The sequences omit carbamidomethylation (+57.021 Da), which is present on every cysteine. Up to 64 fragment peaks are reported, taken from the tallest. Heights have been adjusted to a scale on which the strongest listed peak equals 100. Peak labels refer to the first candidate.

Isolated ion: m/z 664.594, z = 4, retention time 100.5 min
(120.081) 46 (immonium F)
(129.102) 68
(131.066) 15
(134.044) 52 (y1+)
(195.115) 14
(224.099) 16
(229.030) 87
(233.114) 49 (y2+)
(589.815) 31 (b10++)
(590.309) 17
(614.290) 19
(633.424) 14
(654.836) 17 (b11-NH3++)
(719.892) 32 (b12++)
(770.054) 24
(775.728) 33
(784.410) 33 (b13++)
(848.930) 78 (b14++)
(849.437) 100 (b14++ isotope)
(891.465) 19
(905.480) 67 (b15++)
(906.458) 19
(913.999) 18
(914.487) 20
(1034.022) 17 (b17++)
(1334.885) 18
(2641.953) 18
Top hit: KELINNELSHFLEEIKEQEVVD 0.90
Modified residues: none
Share of listed intensity explained: 55%
Cleavages seen: 8 of 21
Protein's organism: Homo sapiens
Precursor neutral mass: 2654.347 Da
Order not fixed by the main ion series: K1-H10, F11-L12, K16-E17, Q18-V20

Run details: The sample is from Homo sapiens. Conditions of this sample: material: frontal cortex; clinical group: Alzheimer's disease. Proteolytic enzyme: Lys-N. Spectra from Orbitrap Eclipse, fragmentation method HCD.